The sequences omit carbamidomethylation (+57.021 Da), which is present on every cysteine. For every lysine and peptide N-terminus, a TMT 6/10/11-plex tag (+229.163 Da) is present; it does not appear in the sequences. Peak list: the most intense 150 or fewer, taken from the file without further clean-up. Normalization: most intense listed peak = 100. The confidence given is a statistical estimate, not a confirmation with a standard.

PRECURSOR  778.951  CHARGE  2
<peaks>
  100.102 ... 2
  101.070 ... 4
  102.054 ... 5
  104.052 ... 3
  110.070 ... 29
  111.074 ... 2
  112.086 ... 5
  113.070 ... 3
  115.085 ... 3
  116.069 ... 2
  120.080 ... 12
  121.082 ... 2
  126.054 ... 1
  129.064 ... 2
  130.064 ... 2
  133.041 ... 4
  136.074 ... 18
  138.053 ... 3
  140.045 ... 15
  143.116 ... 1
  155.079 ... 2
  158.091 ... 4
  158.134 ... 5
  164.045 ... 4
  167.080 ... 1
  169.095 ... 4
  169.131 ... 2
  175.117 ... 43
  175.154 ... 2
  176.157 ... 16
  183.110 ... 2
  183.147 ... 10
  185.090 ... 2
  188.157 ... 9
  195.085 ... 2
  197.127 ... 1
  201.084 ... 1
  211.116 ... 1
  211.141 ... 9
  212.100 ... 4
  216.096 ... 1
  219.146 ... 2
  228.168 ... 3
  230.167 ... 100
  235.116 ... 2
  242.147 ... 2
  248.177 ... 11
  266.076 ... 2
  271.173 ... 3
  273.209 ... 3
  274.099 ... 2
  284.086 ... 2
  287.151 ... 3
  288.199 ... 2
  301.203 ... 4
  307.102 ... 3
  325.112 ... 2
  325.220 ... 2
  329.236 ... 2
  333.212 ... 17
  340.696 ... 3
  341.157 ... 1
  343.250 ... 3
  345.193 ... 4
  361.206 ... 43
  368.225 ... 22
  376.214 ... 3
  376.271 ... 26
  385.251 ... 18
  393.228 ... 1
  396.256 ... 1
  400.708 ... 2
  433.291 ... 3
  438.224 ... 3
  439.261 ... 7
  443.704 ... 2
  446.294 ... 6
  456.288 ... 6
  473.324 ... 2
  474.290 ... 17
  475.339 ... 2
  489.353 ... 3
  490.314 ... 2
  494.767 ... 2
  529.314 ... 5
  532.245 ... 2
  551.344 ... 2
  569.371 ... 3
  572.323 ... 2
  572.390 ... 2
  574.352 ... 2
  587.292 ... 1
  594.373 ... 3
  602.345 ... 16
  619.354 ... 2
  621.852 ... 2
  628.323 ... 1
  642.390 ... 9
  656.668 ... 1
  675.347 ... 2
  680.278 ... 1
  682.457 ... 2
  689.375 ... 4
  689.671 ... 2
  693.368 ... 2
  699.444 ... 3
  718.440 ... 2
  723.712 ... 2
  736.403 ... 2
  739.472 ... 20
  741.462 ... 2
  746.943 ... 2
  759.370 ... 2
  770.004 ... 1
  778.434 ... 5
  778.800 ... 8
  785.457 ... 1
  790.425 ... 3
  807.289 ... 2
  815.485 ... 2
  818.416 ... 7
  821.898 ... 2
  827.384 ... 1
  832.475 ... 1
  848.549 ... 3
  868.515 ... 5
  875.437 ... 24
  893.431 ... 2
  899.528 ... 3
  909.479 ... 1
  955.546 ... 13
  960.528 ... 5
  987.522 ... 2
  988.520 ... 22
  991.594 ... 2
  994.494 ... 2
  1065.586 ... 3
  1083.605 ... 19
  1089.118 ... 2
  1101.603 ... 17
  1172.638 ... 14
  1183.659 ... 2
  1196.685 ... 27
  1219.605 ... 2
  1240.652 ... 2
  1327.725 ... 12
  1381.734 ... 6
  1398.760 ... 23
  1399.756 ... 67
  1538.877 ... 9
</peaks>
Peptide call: MIQSEGILAPLR [high]
PTMs: only the fixed ones
Elemental formula: C66[13C]4H122N17[15N]O19S
Bonds covered: 11 of 11
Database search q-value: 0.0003
Protein match: Mitoferrin-1 (NEMVEDRAFT_v1g238240, A7RH70)
Protein's organism: Nematostella vectensis
Stretches of unproven order: none
Fragment ions: 101.070: imm. Q; 102.054: imm. E; 104.052: imm. M; 112.086: imm. R-17; 158.091: y1-17; 169.095: int. AP; 175.117: y1; 183.147: int. PL-28; 211.141: int. PL; 216.096: int. QS; 230.167: tag ion; 242.147: int. IQ; 271.173: y2-17; 274.099: int. SEG; 288.199: y2; 333.212: a1; 361.206: b1; 368.225: y3-17; 385.251: y3; 439.261: y4-17; 446.294: a2; 456.288: y4; 474.290: b2; 569.371: y5; 574.352: a3; 602.345: b3; 682.457: y6; 689.375: b4; 739.472: y7; 790.425: a5; 818.416: b5; 868.515: y8; 875.437: b6; 955.546: y9; 960.528: a7; 988.520: b7; 1065.586: y10-18; 1083.605: y10; 1101.603: b8; 1172.638: b9; 1196.685: y11

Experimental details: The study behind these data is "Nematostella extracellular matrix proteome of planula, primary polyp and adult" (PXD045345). Source species: Nematostella vectensis. The sample: material: decellularized mesoglea (extracellular matrix). Proteolysis was carried out with trypsin. The experiment used Q Exactive as its mass spectrometer.